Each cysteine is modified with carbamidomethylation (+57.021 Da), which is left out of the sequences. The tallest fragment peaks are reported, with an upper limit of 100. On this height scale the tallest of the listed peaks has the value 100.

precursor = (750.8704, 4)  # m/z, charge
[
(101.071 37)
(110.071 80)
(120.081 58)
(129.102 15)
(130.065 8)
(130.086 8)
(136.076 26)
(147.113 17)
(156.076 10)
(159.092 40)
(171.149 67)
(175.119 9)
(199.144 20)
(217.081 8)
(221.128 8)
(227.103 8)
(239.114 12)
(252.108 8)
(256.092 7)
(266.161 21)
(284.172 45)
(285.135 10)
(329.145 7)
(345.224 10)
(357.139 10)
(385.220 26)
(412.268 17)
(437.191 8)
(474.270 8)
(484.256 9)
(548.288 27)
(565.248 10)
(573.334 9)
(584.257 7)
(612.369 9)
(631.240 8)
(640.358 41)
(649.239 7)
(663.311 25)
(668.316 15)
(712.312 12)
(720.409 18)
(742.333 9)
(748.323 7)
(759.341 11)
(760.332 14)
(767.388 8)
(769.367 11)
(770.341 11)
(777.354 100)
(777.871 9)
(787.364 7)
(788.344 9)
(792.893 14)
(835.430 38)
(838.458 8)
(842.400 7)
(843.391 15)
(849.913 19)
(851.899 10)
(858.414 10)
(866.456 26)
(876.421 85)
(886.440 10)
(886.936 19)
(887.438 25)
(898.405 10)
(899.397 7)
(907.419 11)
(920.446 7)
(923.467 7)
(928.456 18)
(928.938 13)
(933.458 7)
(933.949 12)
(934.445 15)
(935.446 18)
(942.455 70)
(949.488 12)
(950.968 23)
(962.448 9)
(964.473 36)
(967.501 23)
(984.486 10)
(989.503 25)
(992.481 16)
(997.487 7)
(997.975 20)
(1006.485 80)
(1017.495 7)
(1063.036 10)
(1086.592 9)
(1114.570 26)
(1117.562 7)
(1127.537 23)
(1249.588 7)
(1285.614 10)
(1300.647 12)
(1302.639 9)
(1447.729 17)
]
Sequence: VVGRPMPETFWFHNGQQIVNDYTHK
Probability correct: 99%
Mods: none; Chemical formula: C137H198N38O37S; Mass error: +0.8 ppm; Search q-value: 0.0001; Source protein: Titin (Ttn, A2ASS6); Position in protein: 1486-1510; Protein's organism: Mus musculus; Observed mass: 2999.452 Da; Order taken from the database: G3-R4, P5-M6, P7-E8, G15-Q16
Annotated peaks: 101.07 (Q immonium) | 110.07 (H immonium) | 120.08 (F immonium) | 129.10 (y1-H2O) | 130.09 (y1-NH3) | 136.08 (Y immonium) | 147.11 (y1) | 159.09 (W immonium) | 171.15 (a2) | 199.14 (b2) | 227.10 (int(PE)) | 239.11 (int(TH)) | 252.11 (int(HN)) | 266.16 (y2-H2O) | 284.17 (y2) | 285.14 (int(FH)) | 329.15 (int(VND)) | 385.22 (y3) | 412.27 (b4) | 437.19 (int(HNGQ)) | 484.26 (b9^2) | 548.29 (y4) | 612.37 (a6) | 640.36 (b6) | 663.31 (y5) | 759.34 (y6-H2O) | 760.33 (y6-NH3) | 777.35 (y6) | 792.89 (b13^2) | 838.46 (a8) | 842.40 (y14-NH3^2) | 849.91 (b14^2) | 858.41 (y7-H2O) | 866.46 (b8) | 876.42 (y7) | 933.46 (b16-H2O^2) | 933.95 (b16-NH3^2) | 934.45 (b16-NH3^2+i) | 935.45 (y15-NH3^2) | 942.46 (b16^2) | 949.49 (b9-H2O) | 967.50 (b9) | 989.50 (y8) | 997.49 (b17-H2O^2) | 997.98 (b17-NH3^2) | 1006.49 (b17^2) | 1017.50 (y16^2) | 1063.04 (b18^2) | 1114.57 (b10) | 1117.56 (y9) | 1285.61 (y11-NH3) | 1300.65 (b11) | 1302.64 (y11) | 1447.73 (b12)

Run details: In terms of species, the sample is from Mus musculus. Study of the PWK/PhJ mouse as a model of diet-induced steatohepatitis with cardiac dysfunction. Male and female mice housed at thermoneutral or room temperature were fed chow or Western diet, and liver and heart tissues were profiled by label-free proteomics. Sample details: strain: PWK/PhJ; material: heart. The proteins had been digested by trypsin. Note that the data were acquired on Orbitrap Exploris 480 with HCD fragmentation.